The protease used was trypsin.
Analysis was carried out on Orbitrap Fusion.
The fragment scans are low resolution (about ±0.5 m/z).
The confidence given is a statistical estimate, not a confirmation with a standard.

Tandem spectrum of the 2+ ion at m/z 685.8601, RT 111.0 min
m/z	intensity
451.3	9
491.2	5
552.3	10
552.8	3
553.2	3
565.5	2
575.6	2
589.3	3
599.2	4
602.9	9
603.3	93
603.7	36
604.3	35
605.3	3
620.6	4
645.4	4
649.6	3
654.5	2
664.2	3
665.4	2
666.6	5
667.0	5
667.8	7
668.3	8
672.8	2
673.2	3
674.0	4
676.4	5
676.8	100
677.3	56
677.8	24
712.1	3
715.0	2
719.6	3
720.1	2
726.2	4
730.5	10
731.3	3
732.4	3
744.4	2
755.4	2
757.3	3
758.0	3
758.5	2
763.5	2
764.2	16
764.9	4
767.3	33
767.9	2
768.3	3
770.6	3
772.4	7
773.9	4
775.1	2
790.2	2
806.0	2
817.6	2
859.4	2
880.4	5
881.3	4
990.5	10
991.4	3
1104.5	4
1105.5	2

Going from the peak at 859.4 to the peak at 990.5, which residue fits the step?
Observed 131.1, residue mass 131.0, matched to methionine (M).

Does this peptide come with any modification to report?
Yes. What should be reported: a TMTpro tag on the N-terminus.

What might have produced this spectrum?
[TMTpro]-WLPASMNTF, confident

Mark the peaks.
b1 = 491.2, y5 = 599.2, parent-H2O++ = 676.8, y7 = 767.3, b4 = 772.4, b5 = 859.4, y8 = 880.4, b6 = 990.5, b6 isotope = 991.4, b7 = 1104.5, b7 isotope = 1105.5